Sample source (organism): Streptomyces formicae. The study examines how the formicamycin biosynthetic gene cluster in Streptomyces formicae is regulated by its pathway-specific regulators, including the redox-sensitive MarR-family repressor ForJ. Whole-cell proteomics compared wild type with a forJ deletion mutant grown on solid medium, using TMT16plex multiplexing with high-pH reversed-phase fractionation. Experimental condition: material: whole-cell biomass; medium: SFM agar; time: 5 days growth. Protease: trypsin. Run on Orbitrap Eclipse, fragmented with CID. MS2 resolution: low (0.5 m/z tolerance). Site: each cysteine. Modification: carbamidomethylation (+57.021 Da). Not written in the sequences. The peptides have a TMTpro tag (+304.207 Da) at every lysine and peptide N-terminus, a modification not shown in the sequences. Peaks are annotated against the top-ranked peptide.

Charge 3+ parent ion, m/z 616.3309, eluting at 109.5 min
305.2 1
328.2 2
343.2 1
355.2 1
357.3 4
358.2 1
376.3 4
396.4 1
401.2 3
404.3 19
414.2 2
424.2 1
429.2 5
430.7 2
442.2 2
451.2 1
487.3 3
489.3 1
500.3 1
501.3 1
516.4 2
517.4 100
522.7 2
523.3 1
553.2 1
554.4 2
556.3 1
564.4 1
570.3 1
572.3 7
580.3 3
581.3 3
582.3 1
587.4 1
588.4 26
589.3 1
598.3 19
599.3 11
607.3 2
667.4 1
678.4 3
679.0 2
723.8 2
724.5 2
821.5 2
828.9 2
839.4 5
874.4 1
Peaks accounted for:
401.2 y4
723.8 b10(2+)
Best hit: DVVELLAECLPLGD
Est. probability: 60%
Other possibilities: something else (confidence 40%)